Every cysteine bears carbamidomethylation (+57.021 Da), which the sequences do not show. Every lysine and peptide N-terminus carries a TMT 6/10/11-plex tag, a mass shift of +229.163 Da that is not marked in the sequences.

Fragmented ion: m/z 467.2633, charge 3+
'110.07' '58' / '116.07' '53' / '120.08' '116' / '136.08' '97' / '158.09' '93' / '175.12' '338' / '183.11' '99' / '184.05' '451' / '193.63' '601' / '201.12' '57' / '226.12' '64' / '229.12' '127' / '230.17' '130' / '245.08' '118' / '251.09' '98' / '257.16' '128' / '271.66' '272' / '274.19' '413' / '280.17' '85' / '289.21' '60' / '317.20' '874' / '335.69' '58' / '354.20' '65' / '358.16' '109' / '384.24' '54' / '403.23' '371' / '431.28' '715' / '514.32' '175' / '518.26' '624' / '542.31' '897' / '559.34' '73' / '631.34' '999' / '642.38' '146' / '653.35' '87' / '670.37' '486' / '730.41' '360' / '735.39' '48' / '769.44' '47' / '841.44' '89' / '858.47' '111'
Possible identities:
1. SPQQVLDEVR	almost certain
Modified residues: only the fixed ones; Calculated mass: 1398.7670 Da; Error: +0.8 ppm; Explained intensity: 70%; Source protein: Ribulose bisphosphate carboxylase small subunit (cbbS, Q31NB2); Protein positions: 67-76; Protein's organism: Synechococcus elongatus; Residues whose order the peaks leave open: P2-Q3
Assigned peaks: 158.09 [y1-17], 175.12 [y1], 201.12 [int LD-28], 226.12 [int PQ], 229.12 [int LD], 230.17 [cleaved tag], 245.08 [int DE], 257.16 [y2-17], 274.19 [y2], 289.21 [a1], 317.20 [b1], 358.16 [int LDE], 403.23 [y3], 514.32 [a3], 518.26 [y4], 542.31 [b3], 631.34 [y5], 642.38 [a4], 653.35 [b4-17], 670.37 [b4], 730.41 [y6], 769.44 [b5], 841.44 [y7-17], 858.47 [y7]

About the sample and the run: The sample analysed here came from Synechococcus elongatus PCC 7942 = FACHB-805. Conditions of this sample: strain: PCC 7942; time: dawn; extract: insoluble pellet fraction. Digestion was done with trypsin. Run on Orbitrap Fusion Lumos, fragmented with HCD.